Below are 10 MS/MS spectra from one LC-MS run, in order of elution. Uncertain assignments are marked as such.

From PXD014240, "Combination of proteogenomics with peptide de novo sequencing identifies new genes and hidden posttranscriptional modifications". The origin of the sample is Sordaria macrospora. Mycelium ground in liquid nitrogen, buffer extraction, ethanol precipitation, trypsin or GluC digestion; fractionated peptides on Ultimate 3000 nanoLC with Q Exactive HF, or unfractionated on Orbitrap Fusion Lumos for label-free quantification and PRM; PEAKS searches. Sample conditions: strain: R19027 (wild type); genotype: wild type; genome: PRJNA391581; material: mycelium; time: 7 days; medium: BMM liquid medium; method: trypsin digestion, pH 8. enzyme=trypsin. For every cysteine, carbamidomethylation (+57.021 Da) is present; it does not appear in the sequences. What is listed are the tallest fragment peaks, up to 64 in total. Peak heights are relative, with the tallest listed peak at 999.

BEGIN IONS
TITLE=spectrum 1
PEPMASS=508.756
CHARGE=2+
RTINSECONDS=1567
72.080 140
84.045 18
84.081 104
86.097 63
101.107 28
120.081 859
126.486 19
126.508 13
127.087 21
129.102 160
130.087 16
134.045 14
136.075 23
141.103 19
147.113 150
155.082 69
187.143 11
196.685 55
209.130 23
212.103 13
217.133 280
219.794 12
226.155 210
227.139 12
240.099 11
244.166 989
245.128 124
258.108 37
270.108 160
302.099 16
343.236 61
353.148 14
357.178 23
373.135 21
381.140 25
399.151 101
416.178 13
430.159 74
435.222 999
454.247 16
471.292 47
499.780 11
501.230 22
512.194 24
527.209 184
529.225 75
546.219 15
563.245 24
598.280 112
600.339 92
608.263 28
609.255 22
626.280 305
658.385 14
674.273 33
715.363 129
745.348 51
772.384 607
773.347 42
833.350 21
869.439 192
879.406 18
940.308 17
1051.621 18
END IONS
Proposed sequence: unassigned

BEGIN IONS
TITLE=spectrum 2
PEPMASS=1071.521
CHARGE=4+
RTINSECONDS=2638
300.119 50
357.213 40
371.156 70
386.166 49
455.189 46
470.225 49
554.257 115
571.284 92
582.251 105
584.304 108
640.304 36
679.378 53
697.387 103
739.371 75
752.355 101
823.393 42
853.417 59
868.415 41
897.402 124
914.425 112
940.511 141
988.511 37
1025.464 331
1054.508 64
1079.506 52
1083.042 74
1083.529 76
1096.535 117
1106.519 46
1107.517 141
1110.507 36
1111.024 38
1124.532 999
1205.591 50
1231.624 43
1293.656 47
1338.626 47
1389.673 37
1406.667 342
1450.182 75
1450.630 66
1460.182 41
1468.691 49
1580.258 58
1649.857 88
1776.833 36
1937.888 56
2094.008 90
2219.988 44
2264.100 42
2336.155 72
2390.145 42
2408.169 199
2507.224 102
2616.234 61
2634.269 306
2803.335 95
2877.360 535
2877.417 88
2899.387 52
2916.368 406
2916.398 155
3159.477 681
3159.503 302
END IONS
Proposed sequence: none found

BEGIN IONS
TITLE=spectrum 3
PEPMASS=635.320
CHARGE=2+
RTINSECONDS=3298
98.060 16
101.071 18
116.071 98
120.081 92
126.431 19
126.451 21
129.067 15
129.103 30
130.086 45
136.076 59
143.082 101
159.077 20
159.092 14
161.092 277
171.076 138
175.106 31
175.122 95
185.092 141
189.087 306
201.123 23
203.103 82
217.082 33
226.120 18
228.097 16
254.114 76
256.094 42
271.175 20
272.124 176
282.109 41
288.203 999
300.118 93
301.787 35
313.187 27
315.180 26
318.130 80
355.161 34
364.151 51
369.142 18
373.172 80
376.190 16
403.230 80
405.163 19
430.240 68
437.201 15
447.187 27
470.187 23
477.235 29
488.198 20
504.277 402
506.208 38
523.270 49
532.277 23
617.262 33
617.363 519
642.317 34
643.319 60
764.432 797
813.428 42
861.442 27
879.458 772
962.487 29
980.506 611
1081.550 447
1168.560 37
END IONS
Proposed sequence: no reliable match

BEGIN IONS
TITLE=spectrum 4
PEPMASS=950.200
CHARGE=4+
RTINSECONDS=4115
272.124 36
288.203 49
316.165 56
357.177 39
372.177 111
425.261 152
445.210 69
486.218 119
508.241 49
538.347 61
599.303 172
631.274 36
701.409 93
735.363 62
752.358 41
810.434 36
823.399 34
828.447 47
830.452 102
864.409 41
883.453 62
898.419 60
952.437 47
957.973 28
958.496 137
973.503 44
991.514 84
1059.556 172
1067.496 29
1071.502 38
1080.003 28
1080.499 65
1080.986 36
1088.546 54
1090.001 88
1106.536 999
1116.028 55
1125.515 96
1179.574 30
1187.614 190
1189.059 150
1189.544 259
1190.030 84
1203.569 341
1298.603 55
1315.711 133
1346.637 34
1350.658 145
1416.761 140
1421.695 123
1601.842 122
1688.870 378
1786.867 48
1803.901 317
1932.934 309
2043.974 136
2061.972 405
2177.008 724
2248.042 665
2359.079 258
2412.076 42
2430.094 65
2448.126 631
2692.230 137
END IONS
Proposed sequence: not identified

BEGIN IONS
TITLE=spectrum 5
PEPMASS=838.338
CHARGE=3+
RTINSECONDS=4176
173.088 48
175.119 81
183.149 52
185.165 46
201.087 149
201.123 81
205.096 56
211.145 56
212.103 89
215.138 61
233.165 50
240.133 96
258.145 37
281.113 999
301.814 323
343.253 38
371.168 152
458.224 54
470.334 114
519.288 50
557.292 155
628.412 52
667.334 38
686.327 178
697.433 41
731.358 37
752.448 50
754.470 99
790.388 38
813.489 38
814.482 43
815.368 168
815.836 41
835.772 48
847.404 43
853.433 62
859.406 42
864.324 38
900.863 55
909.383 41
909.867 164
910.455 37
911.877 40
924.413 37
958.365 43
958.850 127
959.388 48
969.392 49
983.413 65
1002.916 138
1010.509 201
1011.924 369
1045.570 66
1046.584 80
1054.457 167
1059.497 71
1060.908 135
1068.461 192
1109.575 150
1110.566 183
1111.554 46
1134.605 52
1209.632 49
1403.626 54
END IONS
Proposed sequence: no reliable match

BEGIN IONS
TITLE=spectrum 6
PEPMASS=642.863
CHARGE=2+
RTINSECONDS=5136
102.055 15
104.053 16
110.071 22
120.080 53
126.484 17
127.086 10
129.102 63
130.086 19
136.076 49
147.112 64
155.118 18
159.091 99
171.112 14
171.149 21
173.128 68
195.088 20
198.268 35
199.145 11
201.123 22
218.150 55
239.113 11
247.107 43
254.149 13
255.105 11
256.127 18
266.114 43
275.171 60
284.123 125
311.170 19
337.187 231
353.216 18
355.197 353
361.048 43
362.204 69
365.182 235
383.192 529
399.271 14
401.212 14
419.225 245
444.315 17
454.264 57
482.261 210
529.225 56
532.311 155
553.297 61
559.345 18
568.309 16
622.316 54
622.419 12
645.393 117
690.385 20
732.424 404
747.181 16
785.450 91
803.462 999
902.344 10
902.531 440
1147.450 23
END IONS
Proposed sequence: (pyro)-QLGAISSLLSGQK, 85%; else other, 15%
Backbone bonds with an ion: 6 of 12
Protein: Pre-mRNA-splicing factor 38B (SMACR_05418, A0A8S8ZH16)
Residues: 104-116
Assignments: y1 (147.112); y2 (275.171); y4 (419.225); y5 (532.311); y6 (645.393); y7 (732.424); b6 (553.297); y1-H2O (129.102); y1-NH3 (130.086); y4-H2O (401.212); b7-H2O (622.316); a3 (254.149)

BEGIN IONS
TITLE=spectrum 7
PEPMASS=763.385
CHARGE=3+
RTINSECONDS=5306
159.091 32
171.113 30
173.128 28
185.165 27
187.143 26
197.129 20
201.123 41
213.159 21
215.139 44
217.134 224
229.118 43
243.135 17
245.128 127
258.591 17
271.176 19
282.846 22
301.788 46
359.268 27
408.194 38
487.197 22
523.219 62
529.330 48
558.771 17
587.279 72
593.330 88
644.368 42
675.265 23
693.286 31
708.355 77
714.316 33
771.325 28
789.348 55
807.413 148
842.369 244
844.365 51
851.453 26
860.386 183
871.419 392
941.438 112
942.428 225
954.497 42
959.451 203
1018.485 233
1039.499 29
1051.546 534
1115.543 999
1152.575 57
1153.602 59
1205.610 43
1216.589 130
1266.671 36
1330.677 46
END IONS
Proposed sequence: no peptide assigned

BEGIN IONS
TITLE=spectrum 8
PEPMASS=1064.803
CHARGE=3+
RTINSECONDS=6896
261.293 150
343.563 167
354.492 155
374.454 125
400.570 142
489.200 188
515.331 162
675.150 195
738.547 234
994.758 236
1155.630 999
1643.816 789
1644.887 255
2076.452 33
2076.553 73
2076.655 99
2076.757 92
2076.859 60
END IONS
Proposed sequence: unassigned

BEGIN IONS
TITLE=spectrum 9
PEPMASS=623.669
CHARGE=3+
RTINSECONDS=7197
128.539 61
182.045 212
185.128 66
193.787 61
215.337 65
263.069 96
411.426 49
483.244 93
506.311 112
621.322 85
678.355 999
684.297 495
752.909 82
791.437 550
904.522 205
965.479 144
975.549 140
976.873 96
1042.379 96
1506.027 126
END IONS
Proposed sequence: no confident match

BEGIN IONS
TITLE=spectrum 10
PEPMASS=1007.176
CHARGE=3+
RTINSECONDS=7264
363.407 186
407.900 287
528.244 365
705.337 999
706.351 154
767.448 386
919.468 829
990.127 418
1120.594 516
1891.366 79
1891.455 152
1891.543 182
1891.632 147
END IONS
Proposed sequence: no peptide assigned